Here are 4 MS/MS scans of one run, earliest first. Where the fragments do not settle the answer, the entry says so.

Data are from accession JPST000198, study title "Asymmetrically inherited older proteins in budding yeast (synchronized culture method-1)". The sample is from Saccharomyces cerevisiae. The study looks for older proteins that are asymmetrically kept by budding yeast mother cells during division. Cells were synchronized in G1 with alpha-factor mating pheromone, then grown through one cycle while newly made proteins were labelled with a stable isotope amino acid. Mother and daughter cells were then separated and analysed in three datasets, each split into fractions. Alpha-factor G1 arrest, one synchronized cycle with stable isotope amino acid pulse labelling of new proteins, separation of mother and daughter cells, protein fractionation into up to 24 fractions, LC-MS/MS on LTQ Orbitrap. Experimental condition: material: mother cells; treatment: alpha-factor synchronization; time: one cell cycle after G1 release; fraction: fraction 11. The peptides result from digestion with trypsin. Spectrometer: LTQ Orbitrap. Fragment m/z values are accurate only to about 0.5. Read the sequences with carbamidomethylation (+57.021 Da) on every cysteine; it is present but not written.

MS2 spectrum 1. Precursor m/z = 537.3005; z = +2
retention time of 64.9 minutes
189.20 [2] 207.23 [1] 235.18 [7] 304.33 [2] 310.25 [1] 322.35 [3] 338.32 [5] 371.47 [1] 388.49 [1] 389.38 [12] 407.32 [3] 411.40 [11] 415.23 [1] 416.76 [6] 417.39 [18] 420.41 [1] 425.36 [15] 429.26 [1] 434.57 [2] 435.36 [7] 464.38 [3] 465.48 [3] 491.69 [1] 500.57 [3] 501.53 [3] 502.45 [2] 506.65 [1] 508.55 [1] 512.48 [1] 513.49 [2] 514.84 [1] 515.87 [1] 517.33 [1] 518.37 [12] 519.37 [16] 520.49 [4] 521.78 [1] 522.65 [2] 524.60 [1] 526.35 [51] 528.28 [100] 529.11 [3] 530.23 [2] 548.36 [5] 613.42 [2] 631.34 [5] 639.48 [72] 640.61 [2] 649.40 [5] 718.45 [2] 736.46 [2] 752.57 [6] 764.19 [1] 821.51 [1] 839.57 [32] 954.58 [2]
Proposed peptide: unassigned

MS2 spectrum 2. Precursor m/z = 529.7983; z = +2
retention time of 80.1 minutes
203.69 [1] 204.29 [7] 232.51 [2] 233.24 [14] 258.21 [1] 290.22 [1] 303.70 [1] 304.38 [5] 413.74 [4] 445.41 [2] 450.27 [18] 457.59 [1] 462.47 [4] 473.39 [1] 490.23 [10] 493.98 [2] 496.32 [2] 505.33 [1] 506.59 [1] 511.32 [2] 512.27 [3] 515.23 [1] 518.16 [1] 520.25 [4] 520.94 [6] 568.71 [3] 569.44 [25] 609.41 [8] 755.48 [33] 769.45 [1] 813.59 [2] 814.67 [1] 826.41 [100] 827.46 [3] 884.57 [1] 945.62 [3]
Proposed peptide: unknown

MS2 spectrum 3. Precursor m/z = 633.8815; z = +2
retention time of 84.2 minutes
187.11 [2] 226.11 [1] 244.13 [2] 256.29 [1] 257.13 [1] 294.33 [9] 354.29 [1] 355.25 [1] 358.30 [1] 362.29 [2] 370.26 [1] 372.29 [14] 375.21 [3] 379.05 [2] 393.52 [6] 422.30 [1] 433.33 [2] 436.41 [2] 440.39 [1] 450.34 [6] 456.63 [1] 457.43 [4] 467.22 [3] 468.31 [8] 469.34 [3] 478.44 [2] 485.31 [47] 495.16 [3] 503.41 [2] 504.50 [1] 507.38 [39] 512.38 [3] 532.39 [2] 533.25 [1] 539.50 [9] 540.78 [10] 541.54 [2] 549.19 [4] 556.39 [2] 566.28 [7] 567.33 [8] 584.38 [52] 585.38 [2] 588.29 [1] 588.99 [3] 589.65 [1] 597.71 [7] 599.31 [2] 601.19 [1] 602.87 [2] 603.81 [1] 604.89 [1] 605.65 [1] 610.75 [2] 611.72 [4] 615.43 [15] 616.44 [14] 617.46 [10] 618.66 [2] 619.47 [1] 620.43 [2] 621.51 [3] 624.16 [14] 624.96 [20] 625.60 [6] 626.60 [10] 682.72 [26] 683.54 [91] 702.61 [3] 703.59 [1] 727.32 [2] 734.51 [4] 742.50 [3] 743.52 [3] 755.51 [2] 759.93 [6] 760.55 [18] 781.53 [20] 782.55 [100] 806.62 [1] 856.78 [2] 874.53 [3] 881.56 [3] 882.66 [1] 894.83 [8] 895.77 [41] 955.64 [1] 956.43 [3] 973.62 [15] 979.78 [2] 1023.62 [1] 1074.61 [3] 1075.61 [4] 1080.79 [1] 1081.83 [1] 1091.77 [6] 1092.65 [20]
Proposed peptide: no peptide assigned

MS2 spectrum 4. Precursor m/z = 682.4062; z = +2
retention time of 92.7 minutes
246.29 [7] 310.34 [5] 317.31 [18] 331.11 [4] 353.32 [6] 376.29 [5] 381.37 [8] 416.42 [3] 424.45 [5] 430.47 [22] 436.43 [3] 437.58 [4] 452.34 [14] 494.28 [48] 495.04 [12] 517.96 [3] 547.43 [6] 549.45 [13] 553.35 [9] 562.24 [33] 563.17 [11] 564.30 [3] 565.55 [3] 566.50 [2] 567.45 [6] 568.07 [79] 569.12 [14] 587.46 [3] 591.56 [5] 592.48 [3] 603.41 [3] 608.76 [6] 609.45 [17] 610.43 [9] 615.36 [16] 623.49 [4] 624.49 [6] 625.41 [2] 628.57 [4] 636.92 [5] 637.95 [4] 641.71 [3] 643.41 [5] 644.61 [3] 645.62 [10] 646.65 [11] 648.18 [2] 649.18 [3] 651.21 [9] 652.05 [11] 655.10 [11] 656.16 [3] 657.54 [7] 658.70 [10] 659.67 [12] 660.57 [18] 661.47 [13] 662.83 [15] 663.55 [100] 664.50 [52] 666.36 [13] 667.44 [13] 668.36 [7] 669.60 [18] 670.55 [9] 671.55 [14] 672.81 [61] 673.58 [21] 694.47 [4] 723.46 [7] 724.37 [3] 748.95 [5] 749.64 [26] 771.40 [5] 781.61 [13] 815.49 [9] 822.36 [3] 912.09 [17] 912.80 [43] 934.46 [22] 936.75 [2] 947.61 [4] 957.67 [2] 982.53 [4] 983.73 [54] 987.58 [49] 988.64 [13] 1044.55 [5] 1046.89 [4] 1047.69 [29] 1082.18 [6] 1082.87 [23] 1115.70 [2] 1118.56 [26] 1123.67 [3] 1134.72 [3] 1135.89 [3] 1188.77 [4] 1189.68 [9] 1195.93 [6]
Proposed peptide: none found